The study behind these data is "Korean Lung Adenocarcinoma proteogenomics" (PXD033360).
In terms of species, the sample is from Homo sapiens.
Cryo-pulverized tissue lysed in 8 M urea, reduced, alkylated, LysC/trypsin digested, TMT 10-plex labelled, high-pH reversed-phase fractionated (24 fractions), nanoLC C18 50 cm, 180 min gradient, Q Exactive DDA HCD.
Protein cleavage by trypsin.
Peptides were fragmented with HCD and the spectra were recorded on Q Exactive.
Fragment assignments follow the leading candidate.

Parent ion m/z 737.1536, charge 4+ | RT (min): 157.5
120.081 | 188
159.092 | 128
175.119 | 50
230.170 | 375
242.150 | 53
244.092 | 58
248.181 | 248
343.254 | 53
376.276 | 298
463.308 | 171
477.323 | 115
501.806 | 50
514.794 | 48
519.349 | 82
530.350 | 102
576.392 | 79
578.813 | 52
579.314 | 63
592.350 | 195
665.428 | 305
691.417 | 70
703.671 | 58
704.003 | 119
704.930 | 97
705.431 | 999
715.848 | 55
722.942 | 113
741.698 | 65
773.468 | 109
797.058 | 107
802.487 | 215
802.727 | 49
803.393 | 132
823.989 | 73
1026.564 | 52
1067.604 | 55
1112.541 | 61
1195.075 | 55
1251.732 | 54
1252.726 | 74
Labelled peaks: W immonium = 159.092, intact tag = 230.170, internal-LQ = 242.150, internal-NE = 244.092, y1 = 376.276, y2 = 477.323, y3 = 576.392, y12³⁺ = 592.350, y8²⁺ = 665.428, y4 = 705.431, y9²⁺ = 722.942, y10²⁺ = 773.468, y5 = 802.487, y11²⁺ = 823.989
Proposed sequence: SALQSINEWAAQTTDGK(+229.16)LPEVTK(+229.16), 90%
Calculated mass: 2944.5911 Da | Precursor mass error: -2.0 ppm | Explained intensity: 58% | Bonds covered: 10 of 22 | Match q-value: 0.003 | Taxon: Homo sapiens | Observed mass: 2944.585 Da